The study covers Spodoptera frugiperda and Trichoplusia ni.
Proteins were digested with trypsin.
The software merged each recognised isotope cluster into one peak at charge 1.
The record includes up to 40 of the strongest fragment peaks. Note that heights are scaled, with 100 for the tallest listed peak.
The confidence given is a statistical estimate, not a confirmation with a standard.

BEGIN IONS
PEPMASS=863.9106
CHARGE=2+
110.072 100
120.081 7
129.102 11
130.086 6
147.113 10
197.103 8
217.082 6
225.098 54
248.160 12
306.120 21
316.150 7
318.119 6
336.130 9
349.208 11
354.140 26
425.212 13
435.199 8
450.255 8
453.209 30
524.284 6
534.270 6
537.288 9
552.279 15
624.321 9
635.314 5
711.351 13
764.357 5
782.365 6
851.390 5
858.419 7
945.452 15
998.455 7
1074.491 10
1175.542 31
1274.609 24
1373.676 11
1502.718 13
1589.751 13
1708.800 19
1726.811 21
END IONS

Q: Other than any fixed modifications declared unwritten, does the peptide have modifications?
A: None to report.

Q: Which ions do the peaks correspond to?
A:
110.072	imm. H
120.081	imm. F
129.102	y1-H2O+
130.086	y1-NH3+
147.113	y1+
197.103	a2+
217.082	SE internal
225.098	b2+
248.160	y2+
316.150	SEV internal
336.130	b3-H2O+
349.208	y3+
354.140	b3+
425.212	a4+
435.199	b8++
450.255	y4+
453.209	b4+
524.284	a5+
534.270	b5-H2O+
537.288	y5+
552.279	b5+
624.321	y6+
635.314	b6-H2O+
711.351	y7+
764.357	b7-H2O+
782.365	b7+
851.390	b8-H2O+
858.419	y8+
945.452	y9+
998.455	b9-H2O+
1074.491	y10+
1175.542	y11+
1274.609	y12+
1373.676	y13+
1502.718	y14+
1589.751	y15+
1726.811	precursor+

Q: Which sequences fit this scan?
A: HSEVVTESFSSSTTTK
Estimated probability: 99%

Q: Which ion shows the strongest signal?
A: m/z 110.072 represents imm. H, namely the immonium ion of histidine.

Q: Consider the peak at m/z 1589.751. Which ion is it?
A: Ion y15+ is the peak at m/z 1589.751: the last 15 residues (SEVVTESFSSSTTTK), charge 1+.

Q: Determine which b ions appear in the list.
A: b2, b3, b4, b5, b7 and b8.

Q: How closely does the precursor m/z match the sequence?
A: By calculation the m/z is 863.9101, which means an error of +0.5 ppm.